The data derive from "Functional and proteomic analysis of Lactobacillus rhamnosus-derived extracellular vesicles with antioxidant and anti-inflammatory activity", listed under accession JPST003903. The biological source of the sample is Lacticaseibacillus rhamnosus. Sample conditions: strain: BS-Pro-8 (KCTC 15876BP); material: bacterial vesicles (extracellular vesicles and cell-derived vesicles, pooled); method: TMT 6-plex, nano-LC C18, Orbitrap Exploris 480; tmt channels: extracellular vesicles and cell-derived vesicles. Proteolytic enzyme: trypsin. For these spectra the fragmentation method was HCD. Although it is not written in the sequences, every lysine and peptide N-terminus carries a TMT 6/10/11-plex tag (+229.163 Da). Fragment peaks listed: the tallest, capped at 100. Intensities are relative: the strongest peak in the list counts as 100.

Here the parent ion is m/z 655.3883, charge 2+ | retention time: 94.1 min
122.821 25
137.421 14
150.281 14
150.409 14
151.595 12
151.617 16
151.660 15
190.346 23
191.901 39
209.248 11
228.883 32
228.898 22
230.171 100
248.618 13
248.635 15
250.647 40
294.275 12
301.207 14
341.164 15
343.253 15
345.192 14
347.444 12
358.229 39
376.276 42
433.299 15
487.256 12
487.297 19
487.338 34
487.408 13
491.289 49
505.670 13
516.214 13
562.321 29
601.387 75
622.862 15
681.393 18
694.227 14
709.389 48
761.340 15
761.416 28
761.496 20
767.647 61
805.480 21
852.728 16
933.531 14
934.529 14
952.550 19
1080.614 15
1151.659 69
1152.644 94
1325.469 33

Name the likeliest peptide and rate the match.
QFGFPAGK, 99%

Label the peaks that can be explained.
ion	m/z
cleaved tag	230.17
b1	358.23
y1	376.28
y2	433.30
b3	562.32
y4	601.39
a4	681.39
b4	709.39
y6	805.48
y7	952.55